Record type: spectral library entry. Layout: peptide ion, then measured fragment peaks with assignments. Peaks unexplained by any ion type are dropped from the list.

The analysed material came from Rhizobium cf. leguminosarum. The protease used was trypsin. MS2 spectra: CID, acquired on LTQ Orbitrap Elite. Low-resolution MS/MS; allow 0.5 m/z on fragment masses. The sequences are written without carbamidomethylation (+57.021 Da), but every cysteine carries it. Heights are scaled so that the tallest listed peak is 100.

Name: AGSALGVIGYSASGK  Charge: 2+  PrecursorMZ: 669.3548
400.05 18 b5
449.11 30 y5
538.17 37 b7-H2O
556.20 41 b7
612.20 35 y6
641.27 20 a8
651.27 88 b8-H2O
652.09 26 b8-H2O 13C
660.33 39 parent-H2O^2
726.35 18 b9
782.34 98 y8
783.22 14 y8 13C
889.38 19 b10
938.38 100 y10
939.37 18 y10 13C
1051.47 18 y11
ID confidence: 99%

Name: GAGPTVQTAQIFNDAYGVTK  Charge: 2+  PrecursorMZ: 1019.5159
403.99 23 y4
465.03 34 b6-H2O
483.03 19 b6
567.12 21 y5
638.18 41 y6
694.11 15 b8-H2O
753.19 24 y7
765.24 21 b9-H2O
783.20 26 b9
867.28 45 y8
868.24 17 y8 13C
893.33 16 b10-H2O
894.35 16 b10-NH3
927.35 30 y17^2
955.73 62 y18^2
996.39 12 a11 or y9-H2O
997.39 12 y9-NH3
1006.36 14 b11-H2O
1127.40 64 y10
1128.47 36 y10 13C
1171.45 19 b12
1238.39 20 y11-NH3
1239.49 12 y11-NH3 13C
1255.51 73 y11
1256.46 53 y11 13C
1326.55 72 y12
1327.54 38 y12 13C
1400.56 22 b14
1401.63 16 b14 13C
1427.56 89 y13
1428.61 56 y13 13C
1471.57 13 b15
1538.62 35 y14-NH3
1539.58 41 y14-NH3 13C
1555.58 100 y14
1556.65 81 y14 13C
1616.63 11 b16-H2O
1634.65 19 b16
1635.69 15 b16 13C
1654.68 16 y15
1655.73 15 y15 13C
1773.76 13 b18-NH3
1790.80 20 b18
ID confidence: 99%